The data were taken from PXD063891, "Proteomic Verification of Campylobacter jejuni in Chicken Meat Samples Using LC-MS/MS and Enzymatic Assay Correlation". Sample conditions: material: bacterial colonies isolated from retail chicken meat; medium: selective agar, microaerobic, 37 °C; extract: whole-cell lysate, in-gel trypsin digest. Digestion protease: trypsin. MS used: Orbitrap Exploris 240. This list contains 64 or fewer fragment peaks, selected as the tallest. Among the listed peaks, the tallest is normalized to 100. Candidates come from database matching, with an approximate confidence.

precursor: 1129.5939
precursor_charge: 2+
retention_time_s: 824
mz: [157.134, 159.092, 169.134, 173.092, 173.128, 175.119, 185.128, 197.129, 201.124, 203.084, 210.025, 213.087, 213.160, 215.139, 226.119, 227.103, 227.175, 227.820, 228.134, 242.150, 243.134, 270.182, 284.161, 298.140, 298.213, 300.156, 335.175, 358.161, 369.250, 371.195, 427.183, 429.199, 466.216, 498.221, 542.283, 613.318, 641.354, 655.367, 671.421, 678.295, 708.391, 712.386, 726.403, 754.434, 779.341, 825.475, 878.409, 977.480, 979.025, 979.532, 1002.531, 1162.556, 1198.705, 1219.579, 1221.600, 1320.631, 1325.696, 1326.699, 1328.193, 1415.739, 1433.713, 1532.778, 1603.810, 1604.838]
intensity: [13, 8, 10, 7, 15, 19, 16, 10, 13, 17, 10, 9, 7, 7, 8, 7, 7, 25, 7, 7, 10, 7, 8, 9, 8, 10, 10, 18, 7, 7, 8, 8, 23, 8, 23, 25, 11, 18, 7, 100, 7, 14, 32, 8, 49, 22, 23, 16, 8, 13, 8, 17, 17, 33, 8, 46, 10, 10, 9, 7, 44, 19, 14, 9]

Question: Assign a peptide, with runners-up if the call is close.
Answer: AILEDLAVLTGGQVVTPDMGMK (99%)

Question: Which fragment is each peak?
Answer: a2 157.13; int(VT-CO) 173.13; b2 185.13; int(LT-H2O) 197.13; int(VT) 201.12; int(PD) 213.09; int(VL) 213.16; int(LT) 215.14; int(IL) 227.18; int(QV) 228.13; int(LE) 243.13; b3 298.21; int(DLA) 300.16; y3 335.18; int(LED) 358.16; int(EDLA) 429.20; y4 466.22; b5 542.28; b6 655.37; y6 678.30; b7-H2O 708.39; b7 726.40; y7 779.34; b8 825.48; y8 878.41; y9 977.48; y11 1162.56; y12 1219.58; y13 1320.63; y14 1433.71; y15 1532.78; y16 1603.81

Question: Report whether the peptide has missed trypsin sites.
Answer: No site was missed.